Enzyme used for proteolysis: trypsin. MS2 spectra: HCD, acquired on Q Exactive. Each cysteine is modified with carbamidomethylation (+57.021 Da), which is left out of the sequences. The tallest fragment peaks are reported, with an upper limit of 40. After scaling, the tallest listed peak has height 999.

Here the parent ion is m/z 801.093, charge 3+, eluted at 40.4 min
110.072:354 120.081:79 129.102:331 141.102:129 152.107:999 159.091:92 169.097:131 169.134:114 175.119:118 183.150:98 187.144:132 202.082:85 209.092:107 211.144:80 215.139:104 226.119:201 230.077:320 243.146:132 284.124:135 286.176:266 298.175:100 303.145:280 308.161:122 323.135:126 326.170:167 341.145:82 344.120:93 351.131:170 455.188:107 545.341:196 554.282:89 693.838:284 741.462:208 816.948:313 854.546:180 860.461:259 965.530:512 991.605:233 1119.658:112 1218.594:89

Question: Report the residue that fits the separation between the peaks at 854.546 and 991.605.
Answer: The step is 137.059; histidine (H) has residue mass 137.059 and matches it.

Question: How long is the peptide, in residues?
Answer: Number of residues: 20.

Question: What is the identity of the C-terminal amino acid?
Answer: Residue: arginine (R).

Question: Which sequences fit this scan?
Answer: NDNKPLSPETWQHLK(cr)GLVTR
Match probability: 99%

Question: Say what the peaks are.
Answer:
* 110.072 = Imm-H
* 159.091 = Imm-W
* 175.119 = y1
* 183.150 = internal PL-CO
* 202.082 = a2
* 211.144 = internal PL
* 230.077 = b2
* 243.146 = internal NK
* 298.175 = internal PLS
* 344.120 = b3
* 455.188 = b4-NH3
* 545.341 = y5
* 741.462 = y6
* 816.948 = y13^2
* 854.546 = y7
* 860.461 = y14^2
* 965.530 = y16^2
* 991.605 = y8
* 1119.658 = y9

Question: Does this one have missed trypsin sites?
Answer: Zero missed sites.

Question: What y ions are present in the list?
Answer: y1, y5, y6, y7, y8, y9, y13, y14 and y16.